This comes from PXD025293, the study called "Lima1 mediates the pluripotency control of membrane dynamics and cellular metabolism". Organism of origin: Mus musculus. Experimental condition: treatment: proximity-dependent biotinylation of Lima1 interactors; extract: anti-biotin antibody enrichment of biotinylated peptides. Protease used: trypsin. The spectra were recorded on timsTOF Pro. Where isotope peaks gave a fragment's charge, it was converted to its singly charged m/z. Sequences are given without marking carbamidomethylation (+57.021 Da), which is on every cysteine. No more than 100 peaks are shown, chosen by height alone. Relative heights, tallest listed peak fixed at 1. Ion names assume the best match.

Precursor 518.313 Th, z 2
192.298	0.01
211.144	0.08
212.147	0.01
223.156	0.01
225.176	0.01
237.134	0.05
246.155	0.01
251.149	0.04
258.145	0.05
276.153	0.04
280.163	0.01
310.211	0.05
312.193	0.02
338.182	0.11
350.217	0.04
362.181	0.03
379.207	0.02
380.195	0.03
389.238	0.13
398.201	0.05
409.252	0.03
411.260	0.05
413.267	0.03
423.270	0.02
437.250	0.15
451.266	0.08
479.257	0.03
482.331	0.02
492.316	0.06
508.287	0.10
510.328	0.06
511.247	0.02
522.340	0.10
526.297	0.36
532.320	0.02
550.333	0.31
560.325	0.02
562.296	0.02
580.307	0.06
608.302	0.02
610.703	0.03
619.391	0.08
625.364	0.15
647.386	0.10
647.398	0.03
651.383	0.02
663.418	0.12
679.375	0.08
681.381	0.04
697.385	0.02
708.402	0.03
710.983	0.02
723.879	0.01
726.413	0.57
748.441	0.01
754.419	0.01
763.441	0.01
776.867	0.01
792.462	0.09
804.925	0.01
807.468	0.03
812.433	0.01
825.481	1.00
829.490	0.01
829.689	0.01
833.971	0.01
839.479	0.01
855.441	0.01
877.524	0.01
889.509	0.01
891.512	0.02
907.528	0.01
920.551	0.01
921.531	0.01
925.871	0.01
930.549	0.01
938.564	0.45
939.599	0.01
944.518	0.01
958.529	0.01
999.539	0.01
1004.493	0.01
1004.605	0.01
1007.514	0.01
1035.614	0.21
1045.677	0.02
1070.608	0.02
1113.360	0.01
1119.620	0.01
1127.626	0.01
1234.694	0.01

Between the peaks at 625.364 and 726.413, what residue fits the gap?
They sit 101.049 apart, and that matches threonine (T) (residue mass 101.048).

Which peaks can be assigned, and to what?
276.15: y2 +EK | 389.24: y3 +L | 526.30: y4 +H | 625.36: y5 +V | 726.41: y6 +T | 825.48: y7 +V | 938.56: y8 +L | 211.14: b2 +PL | 310.21: b3 +V | 411.26: b4 +T | 510.33: b5 +V | 647.39: b6 +H | 889.51: b8 +LE | 258.15: y2-H2O | 508.29: y4-H2O | 708.40: y6-H2O | 807.47: y7-H2O | 920.55: y8-H2O | 921.53: y8-NH3 | 492.32: b5-H2O | 482.33: a5 | 619.39: a6 | 1035.61: precursor | 223.16: internal HL-CO | 237.13: internal VH | 251.15: internal HL | 338.18: internal TVH | 350.22: internal VHL | 362.18: internal HLE-H2O | 380.20: internal HLE | 437.25: internal VTVH | 451.27: internal TVHL | 479.26: internal VHLE | 212.15: b2 isotope

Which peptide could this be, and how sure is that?
PLVTVHLEK (prob. 0.99)

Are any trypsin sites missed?
No site was missed.

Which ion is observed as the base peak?
Ion: y7. m/z: 825.481. Corresponds to the last 7 residues (VTVHLEK), charge 1+.